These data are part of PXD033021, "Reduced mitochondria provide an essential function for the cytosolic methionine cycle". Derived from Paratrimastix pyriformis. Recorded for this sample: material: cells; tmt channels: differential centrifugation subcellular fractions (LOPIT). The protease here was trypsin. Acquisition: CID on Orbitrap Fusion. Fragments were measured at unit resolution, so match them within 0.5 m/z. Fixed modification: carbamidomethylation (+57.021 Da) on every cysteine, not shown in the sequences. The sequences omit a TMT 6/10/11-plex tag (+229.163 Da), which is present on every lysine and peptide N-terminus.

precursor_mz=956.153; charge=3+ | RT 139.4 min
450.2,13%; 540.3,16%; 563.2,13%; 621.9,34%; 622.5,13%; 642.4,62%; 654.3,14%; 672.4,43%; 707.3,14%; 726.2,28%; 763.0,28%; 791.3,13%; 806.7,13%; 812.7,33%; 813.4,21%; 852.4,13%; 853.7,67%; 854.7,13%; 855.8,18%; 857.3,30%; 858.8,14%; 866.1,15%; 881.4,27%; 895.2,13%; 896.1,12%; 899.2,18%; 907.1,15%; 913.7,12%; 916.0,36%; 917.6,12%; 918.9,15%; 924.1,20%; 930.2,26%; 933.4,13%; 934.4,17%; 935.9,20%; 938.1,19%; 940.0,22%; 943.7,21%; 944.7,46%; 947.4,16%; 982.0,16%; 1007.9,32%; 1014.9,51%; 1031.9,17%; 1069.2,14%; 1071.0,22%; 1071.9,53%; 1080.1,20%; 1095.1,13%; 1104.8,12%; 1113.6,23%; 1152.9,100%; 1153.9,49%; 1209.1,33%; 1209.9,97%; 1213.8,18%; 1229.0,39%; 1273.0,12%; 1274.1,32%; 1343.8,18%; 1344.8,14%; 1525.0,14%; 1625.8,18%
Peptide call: APMIPNPEYTPDDKLYLQDGM
Est. probability: 0.90
Next best: none in contention
Mods: only the fixed ones
Monoisotopic mass: 2865.4334 Da
Explained intensity: 37%
Bonds covered: 9 of 20
Organism: Paratrimastix pyriformis
Neutral mass: 2865.437 Da
Cleavage: one end was not made by the enzyme
Order taken from the database: A1-I4, P5-N6, P7-Y9, P11-K14, D19-M21
Peak labels:
450.2,13% (y4); 540.3,16% (?); 563.2,13% (y5); 621.9,34% (b9++); 622.5,13% (?); 642.4,62% (b4); 654.3,14% (?); 672.4,43% (b10++); 707.3,14% (?); 726.2,28% (y6); 763.0,28% (?); 791.3,13% (?); 806.7,13% (?); 812.7,33% (y12++); 813.4,21% (?); 852.4,13% (?); 853.7,67% (b6); 854.7,13% (b6 isotope); 855.8,18% (?); 857.3,30% (?); 858.8,14% (?); 866.1,15% (?); 881.4,27% (?); 895.2,13% (?); 896.1,12% (?); 899.2,18% (?); 907.1,15% (?); 913.7,12% (?); 916.0,36% (?); 917.6,12% (?); 918.9,15% (?); 924.1,20% (?); 930.2,26% (?); 933.4,13% (b7-NH3); 934.4,17% (?); 935.9,20% (?); 938.1,19% (?); 940.0,22% (?); 943.7,21% (?); 944.7,46% (?); 947.4,16% (?); 982.0,16% (?); 1007.9,32% (y15++); 1014.9,51% (b14++); 1031.9,17% (?); 1069.2,14% (?); 1071.0,22% (b15++); 1071.9,53% (?); 1080.1,20% (?); 1095.1,13% (?); 1104.8,12% (?); 1113.6,23% (?); 1152.9,100% (b16++); 1153.9,49% (?); 1209.1,33% (b17++); 1209.9,97% (?); 1213.8,18% (?); 1229.0,39% (?); 1273.0,12% (b18++); 1274.1,32% (?); 1343.8,18% (b10); 1344.8,14% (b10 isotope); 1525.0,14% (?); 1625.8,18% (?)